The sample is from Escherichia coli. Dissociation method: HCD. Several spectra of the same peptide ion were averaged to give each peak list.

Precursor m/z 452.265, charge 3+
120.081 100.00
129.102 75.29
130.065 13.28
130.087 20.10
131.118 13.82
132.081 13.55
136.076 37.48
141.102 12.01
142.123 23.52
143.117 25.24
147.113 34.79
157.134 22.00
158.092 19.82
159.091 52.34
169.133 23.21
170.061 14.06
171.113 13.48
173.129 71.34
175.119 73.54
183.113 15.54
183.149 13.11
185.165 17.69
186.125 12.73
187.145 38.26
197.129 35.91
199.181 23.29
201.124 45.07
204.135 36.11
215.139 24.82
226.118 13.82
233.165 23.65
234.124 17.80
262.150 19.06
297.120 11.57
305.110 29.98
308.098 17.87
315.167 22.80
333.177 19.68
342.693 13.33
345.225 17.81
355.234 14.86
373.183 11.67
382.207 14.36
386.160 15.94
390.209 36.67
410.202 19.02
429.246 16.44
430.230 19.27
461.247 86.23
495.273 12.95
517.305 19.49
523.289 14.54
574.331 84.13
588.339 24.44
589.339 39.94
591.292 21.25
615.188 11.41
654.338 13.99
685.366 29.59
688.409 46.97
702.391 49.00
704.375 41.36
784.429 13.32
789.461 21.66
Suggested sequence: ILQQGIQLAQSR
How sure: 0.99
Not ruled out: none found
Modifications: none | Calculated mass: 1353.7728 Da | Matched intensity: 26% | Residues whose order the peaks leave open: I1-Q3, Q4-I6
Ion assignments:
m/z 158.092: y1-NH3
m/z 175.119: y1
m/z 199.181: a2
m/z 262.150: y2
m/z 342.693: y6-H2O(2+)
m/z 355.234: b3
m/z 373.183: y3-NH3
m/z 390.209: y3
m/z 461.247: y4
m/z 523.289: b5-NH3
m/z 574.331: y5
m/z 685.366: y6-NH3
m/z 702.391: y6